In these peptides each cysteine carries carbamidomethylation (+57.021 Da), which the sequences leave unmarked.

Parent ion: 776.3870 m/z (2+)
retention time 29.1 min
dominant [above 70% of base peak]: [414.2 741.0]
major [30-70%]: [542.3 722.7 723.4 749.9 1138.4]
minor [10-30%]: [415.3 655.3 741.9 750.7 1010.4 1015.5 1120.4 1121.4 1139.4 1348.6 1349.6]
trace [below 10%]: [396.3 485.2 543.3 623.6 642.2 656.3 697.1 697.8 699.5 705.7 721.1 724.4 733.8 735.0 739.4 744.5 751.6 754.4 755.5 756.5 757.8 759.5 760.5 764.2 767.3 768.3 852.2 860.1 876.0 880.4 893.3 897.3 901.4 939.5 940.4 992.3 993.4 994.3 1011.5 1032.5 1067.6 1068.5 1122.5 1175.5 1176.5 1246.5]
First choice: ASFACNM(+15.99)VLGAPIGK
Match confidence: 0.99
Alternatives: none
Calculated mass: 1550.7585 Da; Precursor error: +0.6 ppm; Backbone bonds with an ion: 11 of 14; Organism: Eubacterium limosum; Precursor neutral mass: 1550.759 Da; Residues whose order the peaks leave open: S2-F3, P12-I13, G14-K15
Ion assignments:
741.0 y14(2+)
414.2 y4
1138.4 b11
542.3 y6
1120.4 b11-H2O
1348.6 b13
1139.4 b11 isotope
655.3 y7
1010.4 b9
1015.5 y10
1349.6 b13 isotope
415.3 y4 isotope
1175.5 y11
993.4 b9-NH3
767.3 precursor-H2O(2+)
754.4 y8
485.2 y5
1176.5 y11 isotope
1011.5 b9 isotope
901.4 y9
1246.5 y12
992.3 b9-H2O
994.3 b9-NH3 isotope
897.3 b8
543.3 y6 isotope
755.5 y8 isotope
396.3 y4-H2O
656.3 y7 isotope

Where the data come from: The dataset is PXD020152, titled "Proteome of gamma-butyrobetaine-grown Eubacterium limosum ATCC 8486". Species sampled: Eubacterium limosum. Sample conditions: strain: ATCC 8486; genome: CP019962.1; material: cells; treatment: gamma-butyrobetaine as growth substrate; dose: 50 mM; medium: defined anaerobic low salt medium. Enzyme: trypsin. MS instrument: Orbitrap Fusion. Expect fragment mass errors of up to 0.5 m/z.